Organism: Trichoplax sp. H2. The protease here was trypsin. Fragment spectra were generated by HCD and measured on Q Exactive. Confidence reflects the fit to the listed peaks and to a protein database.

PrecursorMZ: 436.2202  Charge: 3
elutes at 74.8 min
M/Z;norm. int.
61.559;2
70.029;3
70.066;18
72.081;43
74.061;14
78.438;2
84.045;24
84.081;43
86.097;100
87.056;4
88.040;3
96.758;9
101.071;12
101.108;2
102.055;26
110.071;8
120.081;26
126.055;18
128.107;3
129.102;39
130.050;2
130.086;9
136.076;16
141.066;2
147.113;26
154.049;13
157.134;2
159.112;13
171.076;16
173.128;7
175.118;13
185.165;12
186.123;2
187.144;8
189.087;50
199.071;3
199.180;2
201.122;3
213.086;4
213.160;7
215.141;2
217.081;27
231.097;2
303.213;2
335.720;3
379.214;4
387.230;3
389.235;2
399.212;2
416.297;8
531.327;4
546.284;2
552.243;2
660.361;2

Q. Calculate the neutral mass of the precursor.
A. 1305.639 Da, obtained as 3 × (m/z − 1.00728).

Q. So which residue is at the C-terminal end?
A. It is lysine (K).

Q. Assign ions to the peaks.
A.
74.061 → y1++
84.045 → Imm-E-H2O
84.081 → Imm-K-NH3
86.097 → Imm-L/I
88.040 → Imm-D
101.108 → Imm-K
102.055 → Imm-E
129.102 → y1-H2O+
130.086 → y1-NH3+
147.113 → y1+
189.087 → a2+
199.071 → b2-H2O+
217.081 → b2+
303.213 → y2+
387.230 → y6++
416.297 → y3+
531.327 → y4+
660.361 → y5+

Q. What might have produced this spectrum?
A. SESETLEDLRK
Probability correct: 99%
Lower-ranked matches: none

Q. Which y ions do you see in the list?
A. y1, y2, y3, y4, y5 and y6.

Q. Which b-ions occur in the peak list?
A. b2.

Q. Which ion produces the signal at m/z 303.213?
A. Ion y2+ is the peak at m/z 303.213: the last 2 residues (RK), charge 1+.